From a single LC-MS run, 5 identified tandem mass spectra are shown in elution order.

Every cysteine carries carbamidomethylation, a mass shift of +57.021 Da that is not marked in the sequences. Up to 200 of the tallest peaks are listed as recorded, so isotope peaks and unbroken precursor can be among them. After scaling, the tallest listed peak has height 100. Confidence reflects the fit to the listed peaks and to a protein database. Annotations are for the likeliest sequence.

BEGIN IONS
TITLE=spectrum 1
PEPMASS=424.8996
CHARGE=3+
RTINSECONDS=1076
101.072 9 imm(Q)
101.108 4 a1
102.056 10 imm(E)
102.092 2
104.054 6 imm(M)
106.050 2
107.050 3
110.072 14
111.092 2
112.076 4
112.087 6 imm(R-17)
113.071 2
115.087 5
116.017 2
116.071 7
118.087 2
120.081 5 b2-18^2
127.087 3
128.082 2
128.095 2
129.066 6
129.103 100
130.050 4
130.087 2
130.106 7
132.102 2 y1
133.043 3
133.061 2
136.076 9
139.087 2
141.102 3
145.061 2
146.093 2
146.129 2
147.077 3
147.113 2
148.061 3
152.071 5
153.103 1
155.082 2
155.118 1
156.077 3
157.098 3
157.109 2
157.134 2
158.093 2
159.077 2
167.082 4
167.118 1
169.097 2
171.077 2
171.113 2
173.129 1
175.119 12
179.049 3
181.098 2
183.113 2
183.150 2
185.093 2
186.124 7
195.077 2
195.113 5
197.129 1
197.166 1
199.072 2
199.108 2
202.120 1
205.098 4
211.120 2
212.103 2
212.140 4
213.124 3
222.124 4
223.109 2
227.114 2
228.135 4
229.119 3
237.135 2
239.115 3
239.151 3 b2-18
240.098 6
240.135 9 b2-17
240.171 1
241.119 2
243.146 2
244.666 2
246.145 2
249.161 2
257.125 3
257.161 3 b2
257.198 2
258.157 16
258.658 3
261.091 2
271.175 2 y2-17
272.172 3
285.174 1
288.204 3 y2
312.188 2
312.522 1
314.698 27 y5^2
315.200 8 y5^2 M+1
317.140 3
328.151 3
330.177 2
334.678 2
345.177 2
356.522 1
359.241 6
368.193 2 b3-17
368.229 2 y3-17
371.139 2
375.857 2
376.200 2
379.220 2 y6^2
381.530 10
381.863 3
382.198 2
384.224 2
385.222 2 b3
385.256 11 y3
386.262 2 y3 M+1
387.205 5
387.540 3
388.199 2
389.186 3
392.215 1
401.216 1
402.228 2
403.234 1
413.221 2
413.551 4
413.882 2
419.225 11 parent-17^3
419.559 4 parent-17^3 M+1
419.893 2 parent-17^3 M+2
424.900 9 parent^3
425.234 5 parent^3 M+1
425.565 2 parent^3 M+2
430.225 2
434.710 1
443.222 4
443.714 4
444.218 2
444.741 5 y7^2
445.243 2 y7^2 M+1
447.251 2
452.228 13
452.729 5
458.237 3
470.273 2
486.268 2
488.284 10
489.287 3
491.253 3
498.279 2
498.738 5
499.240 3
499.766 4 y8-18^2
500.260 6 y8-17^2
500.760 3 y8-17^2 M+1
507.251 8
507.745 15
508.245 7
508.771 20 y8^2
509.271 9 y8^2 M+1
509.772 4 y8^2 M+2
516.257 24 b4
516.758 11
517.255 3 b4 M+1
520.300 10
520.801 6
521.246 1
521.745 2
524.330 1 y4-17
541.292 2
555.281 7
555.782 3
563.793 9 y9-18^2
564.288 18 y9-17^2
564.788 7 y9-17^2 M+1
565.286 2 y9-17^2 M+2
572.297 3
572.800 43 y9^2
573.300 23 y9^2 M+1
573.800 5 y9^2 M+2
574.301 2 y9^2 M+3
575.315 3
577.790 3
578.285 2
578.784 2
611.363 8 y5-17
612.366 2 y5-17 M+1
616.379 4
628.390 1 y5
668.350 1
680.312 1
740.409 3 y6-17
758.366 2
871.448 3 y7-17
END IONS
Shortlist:
  KQQMESRPRL, near certain
PTMs: none
Observed mass: 1271.677 Da

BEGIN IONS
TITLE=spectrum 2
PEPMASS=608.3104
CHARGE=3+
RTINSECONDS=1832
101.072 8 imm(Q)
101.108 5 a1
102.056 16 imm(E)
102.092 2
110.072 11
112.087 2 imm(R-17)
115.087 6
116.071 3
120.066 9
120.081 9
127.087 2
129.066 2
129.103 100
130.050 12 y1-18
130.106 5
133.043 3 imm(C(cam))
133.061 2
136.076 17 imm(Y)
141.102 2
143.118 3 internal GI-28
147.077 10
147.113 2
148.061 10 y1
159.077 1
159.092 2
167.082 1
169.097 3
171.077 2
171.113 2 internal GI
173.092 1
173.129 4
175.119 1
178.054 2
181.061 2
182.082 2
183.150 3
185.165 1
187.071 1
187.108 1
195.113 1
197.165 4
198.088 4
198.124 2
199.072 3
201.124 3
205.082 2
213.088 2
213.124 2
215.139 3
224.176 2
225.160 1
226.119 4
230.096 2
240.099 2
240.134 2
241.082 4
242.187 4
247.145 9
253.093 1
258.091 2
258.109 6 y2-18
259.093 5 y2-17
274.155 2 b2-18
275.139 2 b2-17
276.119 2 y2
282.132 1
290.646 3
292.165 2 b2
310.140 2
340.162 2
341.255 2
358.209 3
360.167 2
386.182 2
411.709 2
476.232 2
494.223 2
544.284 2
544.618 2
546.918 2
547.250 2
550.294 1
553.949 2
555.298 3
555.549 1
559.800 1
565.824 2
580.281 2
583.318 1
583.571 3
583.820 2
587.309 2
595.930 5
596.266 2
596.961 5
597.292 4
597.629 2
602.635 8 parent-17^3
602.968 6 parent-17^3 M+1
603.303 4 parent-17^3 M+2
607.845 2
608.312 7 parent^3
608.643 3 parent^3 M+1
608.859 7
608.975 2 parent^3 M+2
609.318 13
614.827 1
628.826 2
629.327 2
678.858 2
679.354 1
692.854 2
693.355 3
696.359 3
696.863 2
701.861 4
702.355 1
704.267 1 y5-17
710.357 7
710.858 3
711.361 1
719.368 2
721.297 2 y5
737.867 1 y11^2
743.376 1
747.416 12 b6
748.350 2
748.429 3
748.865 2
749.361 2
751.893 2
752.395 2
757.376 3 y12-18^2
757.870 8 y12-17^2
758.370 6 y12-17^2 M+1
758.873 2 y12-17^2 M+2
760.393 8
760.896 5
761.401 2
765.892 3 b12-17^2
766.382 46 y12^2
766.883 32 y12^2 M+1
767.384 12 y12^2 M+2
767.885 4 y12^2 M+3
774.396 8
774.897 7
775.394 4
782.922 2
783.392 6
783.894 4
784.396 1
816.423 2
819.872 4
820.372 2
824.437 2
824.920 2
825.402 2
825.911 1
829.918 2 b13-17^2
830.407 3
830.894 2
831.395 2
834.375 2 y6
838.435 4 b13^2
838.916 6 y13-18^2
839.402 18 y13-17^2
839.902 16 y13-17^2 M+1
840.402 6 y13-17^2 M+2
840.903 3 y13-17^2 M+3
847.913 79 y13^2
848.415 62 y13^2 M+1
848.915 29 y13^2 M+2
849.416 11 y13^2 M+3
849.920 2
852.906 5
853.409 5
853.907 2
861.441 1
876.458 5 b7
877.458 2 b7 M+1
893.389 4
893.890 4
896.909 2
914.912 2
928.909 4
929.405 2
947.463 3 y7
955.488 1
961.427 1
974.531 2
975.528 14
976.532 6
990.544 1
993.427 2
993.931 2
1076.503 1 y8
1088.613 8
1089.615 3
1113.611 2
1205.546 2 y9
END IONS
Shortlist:
  KYGIREELLRCEQE, near certain
PTMs: only the fixed ones
Observed mass: 1821.909 Da

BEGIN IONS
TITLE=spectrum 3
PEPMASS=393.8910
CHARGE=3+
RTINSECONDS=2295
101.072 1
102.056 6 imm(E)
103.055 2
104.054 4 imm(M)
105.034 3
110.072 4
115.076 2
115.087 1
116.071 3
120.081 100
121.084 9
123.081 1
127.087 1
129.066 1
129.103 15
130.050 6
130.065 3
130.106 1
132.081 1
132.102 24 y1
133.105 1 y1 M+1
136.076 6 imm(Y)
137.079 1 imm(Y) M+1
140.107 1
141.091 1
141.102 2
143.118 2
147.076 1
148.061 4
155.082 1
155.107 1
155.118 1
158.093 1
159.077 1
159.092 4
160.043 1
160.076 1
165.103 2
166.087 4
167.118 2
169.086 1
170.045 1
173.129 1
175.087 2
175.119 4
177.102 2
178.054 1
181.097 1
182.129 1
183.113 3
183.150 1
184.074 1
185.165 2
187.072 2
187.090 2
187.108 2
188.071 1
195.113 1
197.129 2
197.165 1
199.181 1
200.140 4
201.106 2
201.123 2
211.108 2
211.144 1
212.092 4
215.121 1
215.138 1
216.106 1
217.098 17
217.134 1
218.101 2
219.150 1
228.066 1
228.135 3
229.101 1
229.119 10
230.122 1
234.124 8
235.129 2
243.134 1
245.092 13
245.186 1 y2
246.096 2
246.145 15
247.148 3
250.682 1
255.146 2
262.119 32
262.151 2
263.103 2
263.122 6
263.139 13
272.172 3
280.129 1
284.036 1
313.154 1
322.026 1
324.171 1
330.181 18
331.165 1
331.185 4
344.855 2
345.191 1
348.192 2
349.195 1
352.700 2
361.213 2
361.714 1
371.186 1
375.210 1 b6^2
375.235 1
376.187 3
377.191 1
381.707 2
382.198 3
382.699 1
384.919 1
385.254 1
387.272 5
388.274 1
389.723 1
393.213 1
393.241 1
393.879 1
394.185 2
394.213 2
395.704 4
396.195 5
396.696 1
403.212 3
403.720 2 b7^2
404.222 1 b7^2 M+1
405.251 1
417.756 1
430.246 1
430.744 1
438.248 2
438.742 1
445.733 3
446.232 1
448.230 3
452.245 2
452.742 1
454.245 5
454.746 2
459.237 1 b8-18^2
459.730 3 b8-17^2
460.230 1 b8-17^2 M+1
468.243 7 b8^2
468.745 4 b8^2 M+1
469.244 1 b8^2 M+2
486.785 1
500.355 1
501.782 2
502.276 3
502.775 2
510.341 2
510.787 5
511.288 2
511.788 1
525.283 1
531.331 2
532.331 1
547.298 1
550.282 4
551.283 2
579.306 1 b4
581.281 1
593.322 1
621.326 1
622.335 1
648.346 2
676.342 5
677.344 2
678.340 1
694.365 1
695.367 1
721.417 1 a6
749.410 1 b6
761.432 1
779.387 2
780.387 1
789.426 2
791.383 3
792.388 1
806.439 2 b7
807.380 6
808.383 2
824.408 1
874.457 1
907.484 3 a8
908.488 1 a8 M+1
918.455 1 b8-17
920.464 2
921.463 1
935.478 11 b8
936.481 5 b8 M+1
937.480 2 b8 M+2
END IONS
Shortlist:
  KMYRGIGELI, very likely
PTMs: none
Observed mass: 1178.651 Da

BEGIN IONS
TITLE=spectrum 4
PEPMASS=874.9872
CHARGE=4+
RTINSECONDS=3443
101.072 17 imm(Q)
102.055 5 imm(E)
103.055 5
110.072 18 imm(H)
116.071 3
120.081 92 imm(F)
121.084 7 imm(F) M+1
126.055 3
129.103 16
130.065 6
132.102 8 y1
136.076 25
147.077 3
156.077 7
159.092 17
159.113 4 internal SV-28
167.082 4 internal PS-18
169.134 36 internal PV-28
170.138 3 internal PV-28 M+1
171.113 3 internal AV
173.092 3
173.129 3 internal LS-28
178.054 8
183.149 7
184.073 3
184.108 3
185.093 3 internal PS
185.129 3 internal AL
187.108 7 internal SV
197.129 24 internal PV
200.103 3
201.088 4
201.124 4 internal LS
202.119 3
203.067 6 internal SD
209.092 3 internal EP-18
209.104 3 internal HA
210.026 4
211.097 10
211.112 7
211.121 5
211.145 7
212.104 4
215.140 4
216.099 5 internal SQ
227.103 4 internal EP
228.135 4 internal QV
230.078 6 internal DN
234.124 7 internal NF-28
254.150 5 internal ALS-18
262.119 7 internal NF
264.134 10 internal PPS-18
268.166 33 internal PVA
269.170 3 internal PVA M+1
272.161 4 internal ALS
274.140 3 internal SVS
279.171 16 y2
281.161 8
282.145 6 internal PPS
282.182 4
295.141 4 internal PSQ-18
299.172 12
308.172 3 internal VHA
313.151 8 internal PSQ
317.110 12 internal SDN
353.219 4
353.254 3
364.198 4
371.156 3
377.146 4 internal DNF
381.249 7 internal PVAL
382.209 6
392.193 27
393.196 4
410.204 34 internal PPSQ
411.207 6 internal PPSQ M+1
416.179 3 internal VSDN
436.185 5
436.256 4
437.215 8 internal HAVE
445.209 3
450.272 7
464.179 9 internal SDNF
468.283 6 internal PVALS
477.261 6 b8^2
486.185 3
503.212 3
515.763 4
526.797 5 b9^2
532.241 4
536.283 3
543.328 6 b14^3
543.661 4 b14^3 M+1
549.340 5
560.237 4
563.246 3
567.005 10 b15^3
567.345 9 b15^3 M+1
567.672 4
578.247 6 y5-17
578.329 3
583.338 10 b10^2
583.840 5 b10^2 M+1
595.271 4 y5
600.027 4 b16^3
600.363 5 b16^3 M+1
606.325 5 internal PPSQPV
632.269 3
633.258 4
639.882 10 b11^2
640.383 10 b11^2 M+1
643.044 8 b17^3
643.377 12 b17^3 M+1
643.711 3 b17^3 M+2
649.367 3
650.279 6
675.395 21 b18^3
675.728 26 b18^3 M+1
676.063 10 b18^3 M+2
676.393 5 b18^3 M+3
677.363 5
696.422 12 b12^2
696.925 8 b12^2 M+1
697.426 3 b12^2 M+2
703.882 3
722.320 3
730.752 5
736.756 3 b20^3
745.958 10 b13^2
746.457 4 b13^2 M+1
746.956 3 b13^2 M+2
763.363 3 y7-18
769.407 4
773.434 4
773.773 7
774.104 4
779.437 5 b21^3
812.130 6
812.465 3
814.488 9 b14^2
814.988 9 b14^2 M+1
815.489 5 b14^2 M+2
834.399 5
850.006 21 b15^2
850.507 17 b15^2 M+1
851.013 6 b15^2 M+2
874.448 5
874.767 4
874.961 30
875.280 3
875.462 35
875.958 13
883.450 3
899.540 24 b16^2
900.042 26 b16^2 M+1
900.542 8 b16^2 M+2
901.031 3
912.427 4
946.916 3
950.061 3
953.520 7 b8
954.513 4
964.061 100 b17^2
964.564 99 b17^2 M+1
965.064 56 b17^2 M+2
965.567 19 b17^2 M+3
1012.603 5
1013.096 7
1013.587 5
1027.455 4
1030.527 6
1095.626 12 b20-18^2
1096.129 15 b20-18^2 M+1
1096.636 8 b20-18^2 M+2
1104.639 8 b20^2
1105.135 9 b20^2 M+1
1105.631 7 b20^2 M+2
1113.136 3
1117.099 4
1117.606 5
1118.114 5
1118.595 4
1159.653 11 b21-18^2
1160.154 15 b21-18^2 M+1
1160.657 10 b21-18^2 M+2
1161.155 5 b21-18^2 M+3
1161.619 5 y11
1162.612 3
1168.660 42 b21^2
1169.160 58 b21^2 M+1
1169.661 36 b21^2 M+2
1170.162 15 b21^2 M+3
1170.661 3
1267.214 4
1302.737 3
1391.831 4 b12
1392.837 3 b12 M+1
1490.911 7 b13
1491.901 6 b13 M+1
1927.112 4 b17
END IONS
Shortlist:
  KQVRQPTDVLLLVHAVEPPSQPVALSVSDNFL, near certain
PTMs: none
Observed mass: 3495.920 Da

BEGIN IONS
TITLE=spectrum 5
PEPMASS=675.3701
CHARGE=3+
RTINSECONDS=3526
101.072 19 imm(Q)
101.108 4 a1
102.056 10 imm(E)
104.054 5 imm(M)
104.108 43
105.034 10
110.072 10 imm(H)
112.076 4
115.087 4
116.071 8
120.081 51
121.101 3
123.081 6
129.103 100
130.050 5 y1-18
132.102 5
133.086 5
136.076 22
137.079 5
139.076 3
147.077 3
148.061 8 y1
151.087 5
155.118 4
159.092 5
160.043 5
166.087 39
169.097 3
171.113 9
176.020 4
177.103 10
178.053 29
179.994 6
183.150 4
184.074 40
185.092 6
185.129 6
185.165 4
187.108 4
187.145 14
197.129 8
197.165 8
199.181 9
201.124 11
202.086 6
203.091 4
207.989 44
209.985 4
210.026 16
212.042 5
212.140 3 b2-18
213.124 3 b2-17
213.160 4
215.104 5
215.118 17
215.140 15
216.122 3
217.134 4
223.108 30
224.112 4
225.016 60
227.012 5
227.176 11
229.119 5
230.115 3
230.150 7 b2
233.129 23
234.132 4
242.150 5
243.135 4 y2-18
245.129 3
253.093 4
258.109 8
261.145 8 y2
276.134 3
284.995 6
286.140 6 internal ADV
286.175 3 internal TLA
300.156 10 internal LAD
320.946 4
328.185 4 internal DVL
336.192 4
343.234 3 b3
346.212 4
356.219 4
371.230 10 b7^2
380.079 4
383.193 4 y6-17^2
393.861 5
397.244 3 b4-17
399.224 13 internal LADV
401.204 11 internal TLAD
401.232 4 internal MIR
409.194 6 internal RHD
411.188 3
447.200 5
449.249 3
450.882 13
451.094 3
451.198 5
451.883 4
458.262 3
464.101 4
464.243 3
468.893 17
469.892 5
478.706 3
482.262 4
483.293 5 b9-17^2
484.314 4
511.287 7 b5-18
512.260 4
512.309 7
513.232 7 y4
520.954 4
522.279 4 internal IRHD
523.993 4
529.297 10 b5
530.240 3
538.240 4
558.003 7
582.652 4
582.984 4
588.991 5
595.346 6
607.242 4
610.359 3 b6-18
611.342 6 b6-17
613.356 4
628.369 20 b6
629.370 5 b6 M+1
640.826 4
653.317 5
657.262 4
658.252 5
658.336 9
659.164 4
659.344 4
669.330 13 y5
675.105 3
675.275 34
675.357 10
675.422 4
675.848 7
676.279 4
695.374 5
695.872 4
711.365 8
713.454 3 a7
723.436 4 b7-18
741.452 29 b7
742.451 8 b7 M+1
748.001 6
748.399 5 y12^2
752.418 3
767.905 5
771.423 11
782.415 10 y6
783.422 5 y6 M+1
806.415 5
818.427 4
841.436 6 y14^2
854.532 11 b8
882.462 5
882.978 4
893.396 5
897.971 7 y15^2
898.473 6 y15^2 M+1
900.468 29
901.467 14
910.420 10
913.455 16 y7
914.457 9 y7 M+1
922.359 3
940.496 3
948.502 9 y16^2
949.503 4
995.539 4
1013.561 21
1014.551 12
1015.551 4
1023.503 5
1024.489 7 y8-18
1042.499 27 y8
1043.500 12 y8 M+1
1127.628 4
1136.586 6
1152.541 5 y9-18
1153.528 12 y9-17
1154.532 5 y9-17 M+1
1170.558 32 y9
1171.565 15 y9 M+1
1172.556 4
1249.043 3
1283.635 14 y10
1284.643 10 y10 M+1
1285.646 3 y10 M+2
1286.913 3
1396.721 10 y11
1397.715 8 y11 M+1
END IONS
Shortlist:
  KTLADVLIQEMIRHDLE, near certain
PTMs: none
Observed mass: 2023.088 Da

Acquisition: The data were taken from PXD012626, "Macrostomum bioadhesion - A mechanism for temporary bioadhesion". Sample: Macrostomum lignano. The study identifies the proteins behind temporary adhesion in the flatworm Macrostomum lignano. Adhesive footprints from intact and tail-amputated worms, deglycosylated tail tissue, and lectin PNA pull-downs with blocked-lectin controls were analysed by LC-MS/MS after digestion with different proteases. Sample conditions: strain: DV1; material: tail tissue; extract: deglycosylated. Digestion protease: Lys-N. MS2 spectra: HCD, acquired on Q Exactive.